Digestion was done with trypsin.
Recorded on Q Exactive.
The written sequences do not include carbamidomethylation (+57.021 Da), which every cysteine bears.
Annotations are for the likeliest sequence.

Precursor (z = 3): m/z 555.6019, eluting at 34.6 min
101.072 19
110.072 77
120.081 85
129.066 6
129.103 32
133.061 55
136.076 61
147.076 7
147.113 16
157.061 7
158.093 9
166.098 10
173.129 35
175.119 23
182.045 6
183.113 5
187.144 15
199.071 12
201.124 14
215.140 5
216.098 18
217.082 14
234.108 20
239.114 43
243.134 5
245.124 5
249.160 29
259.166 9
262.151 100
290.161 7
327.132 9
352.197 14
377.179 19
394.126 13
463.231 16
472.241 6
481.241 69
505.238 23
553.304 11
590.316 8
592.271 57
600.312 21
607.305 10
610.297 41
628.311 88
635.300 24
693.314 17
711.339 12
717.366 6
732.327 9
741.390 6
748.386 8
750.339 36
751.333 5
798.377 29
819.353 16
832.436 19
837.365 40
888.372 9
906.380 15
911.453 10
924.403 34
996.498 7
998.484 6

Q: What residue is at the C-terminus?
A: That is arginine (R).

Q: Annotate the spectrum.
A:
| m/z | ion |
|---|---|
| 101.072 | Imm-Q |
| 110.072 | Imm-H |
| 120.081 | Imm-F |
| 158.093 | y1-NH3 |
| 173.129 | internal LS-CO |
| 175.119 | y1 |
| 183.113 | internal LS-H2O |
| 187.144 | internal TI-CO |
| 201.124 | internal LS |
| 215.140 | internal TI |
| 216.098 | internal SQ |
| 239.114 | b2 |
| 243.134 | internal IE |
| 245.124 | y2-NH3 |
| 262.151 | y2 |
| 352.197 | b3 |
| 377.179 | y3 |
| 463.231 | b4-H2O |
| 481.241 | b4 |
| 505.238 | y4 |
| 592.271 | y5 |
| 600.312 | a5 |
| 610.297 | b5-H2O |
| 628.311 | b5 |
| 693.314 | y6 |
| 732.327 | y7-H2O |
| 741.390 | b6 |
| 750.339 | y7 |
| 819.353 | y8-H2O |
| 837.365 | y8 |
| 924.403 | y9 |

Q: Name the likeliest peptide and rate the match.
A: {"HTIEFLSSGTSQDSR": "almost certain"}

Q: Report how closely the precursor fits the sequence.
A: We calculate m/z 555.6007, so the error is +2.2 ppm.

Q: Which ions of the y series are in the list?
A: y1, y2, y3, y4, y5, y6, y7, y8 and y9.